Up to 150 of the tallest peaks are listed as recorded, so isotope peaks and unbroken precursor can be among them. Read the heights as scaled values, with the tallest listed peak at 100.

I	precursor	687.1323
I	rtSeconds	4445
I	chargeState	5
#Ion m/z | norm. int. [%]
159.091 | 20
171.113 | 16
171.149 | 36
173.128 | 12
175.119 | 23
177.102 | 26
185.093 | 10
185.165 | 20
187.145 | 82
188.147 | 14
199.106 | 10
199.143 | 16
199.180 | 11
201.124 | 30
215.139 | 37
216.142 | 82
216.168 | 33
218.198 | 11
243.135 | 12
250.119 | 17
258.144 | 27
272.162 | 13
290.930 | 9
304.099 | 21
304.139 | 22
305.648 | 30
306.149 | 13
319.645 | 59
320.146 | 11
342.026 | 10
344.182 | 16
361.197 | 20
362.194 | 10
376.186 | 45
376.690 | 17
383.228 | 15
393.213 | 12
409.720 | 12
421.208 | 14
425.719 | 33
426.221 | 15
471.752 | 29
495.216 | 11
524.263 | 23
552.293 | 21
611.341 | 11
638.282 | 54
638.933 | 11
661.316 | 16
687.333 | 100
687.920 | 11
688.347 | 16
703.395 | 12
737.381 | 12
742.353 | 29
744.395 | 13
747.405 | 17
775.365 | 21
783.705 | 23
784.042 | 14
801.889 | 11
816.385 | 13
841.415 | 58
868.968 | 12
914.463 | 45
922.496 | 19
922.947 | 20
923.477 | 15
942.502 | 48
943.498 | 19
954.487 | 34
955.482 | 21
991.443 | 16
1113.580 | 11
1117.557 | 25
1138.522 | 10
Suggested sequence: RC(+57.02)SPHLVLSALLSDNHSATYAFSENHYWR
Assignment confidence: probable, 90%
Other contenders: none
Formula: C152H223N45O45S | Theoretical neutral mass: 3430.6265 Da | Explained intensity: 24% | Cleavages seen: 10 of 28 | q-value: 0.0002 | From protein: Hemopexin (HPX, Q3SZV7) | Precursor neutral mass: 3430.625 Da | Order taken from the database: R1-H5, L8-A21, S23-E24
Annotated peaks: 159.09 imm(W) | 175.12 y1 | 272.16 internal-LSA | 319.65 b5^2 | 320.15 b5^2 iso1 | 361.20 y2 | 376.19 b6^2 | 376.69 b6^2 iso1 | 425.72 b7^2 | 426.22 b7^2 iso1 | 524.26 y3 | 552.29 b10-H2O^2 | 638.28 b5 | 661.32 y4 | 775.37 y5 | 991.44 y7 | 1138.52 y8

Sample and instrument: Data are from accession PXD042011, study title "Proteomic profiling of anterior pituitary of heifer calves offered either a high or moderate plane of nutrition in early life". The sample material stems from Bos taurus. The study asks how an enhanced plane of nutrition in early life affects the anterior pituitary proteome of heifer calves. Calves were fed a high or moderate plane of nutrition from 3 to 21 weeks of age. Anterior pituitary tissue was then harvested for label-free proteomics. Sample details: material: anterior pituitary; time: 21 weeks of age. The proteins had been digested by trypsin. Mass spectrometer: Q Exactive HF. Fragmentation method: HCD.